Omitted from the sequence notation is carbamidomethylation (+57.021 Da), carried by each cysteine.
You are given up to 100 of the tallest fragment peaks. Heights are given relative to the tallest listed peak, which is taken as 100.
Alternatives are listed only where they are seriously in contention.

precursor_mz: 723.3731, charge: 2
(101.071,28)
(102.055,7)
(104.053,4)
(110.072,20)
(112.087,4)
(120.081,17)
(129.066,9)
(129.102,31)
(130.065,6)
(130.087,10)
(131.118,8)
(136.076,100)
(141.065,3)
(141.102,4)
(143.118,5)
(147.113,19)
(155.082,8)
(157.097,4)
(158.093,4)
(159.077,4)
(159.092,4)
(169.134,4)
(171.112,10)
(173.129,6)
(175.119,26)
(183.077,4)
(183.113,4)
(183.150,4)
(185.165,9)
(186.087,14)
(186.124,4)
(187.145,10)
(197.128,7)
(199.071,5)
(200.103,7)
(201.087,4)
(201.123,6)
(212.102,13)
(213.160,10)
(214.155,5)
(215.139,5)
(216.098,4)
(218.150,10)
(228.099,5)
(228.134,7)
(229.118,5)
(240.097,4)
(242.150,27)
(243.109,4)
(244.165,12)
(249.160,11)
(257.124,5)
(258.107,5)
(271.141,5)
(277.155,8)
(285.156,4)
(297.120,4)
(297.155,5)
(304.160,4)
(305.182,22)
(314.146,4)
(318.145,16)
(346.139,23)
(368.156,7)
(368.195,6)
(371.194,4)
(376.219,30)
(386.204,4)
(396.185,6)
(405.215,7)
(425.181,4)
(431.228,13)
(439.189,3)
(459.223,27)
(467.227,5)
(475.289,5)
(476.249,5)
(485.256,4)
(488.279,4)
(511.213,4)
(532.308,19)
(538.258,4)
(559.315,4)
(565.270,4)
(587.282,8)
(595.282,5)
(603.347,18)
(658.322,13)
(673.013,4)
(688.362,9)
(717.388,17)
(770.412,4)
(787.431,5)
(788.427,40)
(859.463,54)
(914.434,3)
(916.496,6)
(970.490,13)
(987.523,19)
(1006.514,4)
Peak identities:
  101.071 imm. Q
  129.066 int(AG)
  129.102 y1-H2O
  130.087 y1-NH3
  136.076 imm. Y
  141.065 int(AS-H2O)
  143.118 int(VA-CO)
  147.113 y1
  155.082 a2
  157.097 int(GV)
  158.093 int(AN-CO)
  159.077 int(AS)
  171.112 int(VA)
  183.077 b2
  186.087 int(AN)
  200.103 int(QA)
  201.123 y2-NH3
  214.155 int(LQ-CO)
  218.150 y2
  228.134 int(AGV)
  242.150 int(LQ)
  243.109 int(NAG)
  249.160 int(YL-CO)
  257.124 int(AAN)
  271.141 int(QAA)
  277.155 int(YL)
  305.182 y3
  314.146 int(ANAG)
  318.145 a3
  346.139 b3
  376.219 y4
  386.204 y9-NH3^2+
  405.215 int(YLQ)
  431.228 a4
  459.223 b4
  475.289 y5
  476.249 int(AYLQ)
  485.256 y11-H2O^2+
  532.308 y6
  587.282 b5
  603.347 y7
  658.322 b6
  717.388 y8
  770.412 y9-H2O
  788.427 y9
  859.463 y10
  914.434 b9
  970.490 y11-NH3
  987.523 y11
Rank 1: [-17.0265]-QAYLQAANAGVASAK
Match confidence: almost certain
Competing matches: none close
PTMs: cyclisation to pyroglutamate on the N-terminus
Elemental formula: C63H100N18O21
Calculated mass: 1444.7310 Da
Explained intensity: 69%
Species: Bordetella bronchiseptica
Order not shown by the fragments: Q1-A2

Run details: Sample origin: Bordetella bronchiseptica. Sample conditions: material: cells; medium: Stainer-Scholte medium. The peptides come from proteins digested with trypsin. Note that the instrument was Q Exactive.